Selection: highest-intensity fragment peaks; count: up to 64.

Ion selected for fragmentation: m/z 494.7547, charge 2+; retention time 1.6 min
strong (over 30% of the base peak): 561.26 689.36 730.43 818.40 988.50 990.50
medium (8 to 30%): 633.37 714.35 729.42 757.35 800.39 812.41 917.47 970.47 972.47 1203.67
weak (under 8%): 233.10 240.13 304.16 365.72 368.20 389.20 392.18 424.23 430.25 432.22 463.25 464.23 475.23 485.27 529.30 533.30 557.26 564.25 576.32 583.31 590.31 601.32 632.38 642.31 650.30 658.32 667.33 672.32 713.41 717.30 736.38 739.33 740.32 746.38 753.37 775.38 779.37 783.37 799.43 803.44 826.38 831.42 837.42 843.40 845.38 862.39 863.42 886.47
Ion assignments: 304.16 y2, 432.22 y3, 561.26 y4, 672.32 y5-NH3, 689.36 y5, 800.39 y6-H2O, 818.40 y6, 917.47 y7, 988.50 precursor
Peptide: AVEKEQER
Match probability: 0.99
Runners-up: n/a
Chemical formula: C40H69N13O16
Precursor error: -3.7 ppm
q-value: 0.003
Measured neutral mass: 987.495 Da
Stretches of unproven order: E7-R8

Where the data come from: Organism: Mus musculus. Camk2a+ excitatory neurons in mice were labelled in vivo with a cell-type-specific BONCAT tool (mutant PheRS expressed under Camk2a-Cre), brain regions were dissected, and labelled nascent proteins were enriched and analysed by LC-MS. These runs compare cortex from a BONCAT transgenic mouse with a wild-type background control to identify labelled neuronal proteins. Experimental condition: extract: BONCAT-labelled protein enrichment (DBCO beads). Enzymatic digestion was performed using trypsin. Run on timsTOF Pro.